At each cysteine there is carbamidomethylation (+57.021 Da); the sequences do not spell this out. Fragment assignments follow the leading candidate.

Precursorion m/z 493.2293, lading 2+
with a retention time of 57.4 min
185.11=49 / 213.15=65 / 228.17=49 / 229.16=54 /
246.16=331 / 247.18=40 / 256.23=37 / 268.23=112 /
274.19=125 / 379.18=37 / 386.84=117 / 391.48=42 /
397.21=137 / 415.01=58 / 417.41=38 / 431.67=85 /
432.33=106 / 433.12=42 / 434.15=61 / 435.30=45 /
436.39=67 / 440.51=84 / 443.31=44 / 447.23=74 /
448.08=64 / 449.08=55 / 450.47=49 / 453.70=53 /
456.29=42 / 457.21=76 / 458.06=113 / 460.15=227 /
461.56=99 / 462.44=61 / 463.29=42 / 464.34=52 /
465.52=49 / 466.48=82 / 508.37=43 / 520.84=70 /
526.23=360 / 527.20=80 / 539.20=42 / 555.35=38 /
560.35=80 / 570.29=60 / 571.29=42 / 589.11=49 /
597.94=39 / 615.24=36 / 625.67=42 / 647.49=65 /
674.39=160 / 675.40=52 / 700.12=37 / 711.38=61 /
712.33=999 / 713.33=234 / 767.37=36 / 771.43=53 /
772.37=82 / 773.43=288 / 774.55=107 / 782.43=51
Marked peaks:
| m/z | ion |
|---|---|
| 246.16 | a2 |
| 268.23 | y2 |
| 274.19 | b2 |
| 379.18 | y3-H2O |
| 397.21 | y3 |
| 432.33 | a3 |
| 460.15 | b3 |
| 526.23 | y4 |
| 527.20 | y4+i |
| 712.33 | y5 |
| 713.33 | y5+i |
Possible sequences:
1) CLWEESR(+6.02)	0.98
Modifications: a heavy SILAC label on R7
Calculated monoisotopic mass: 984.4430 Da
Precursor mass error: +1.0 ppm
Measured neutral mass: 984.444 Da
Residues whose order the peaks leave open: C1-L2, S6-R7

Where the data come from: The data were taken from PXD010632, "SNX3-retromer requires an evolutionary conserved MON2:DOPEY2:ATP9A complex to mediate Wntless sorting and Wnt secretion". The sample was obtained from Homo sapiens. Conditions of this sample: strain: RPE-1; material: cell lysate; extract: GFP nanotrap immunoprecipitation; silac channels: GFP (light), GFP-SNX3 (medium), GFP-SNX12 (heavy). Proteolytic enzyme: trypsin. Peptides were fragmented with CID and the spectra were recorded on LTQ Orbitrap Velos. Fragment tolerance: 0.5 m/z.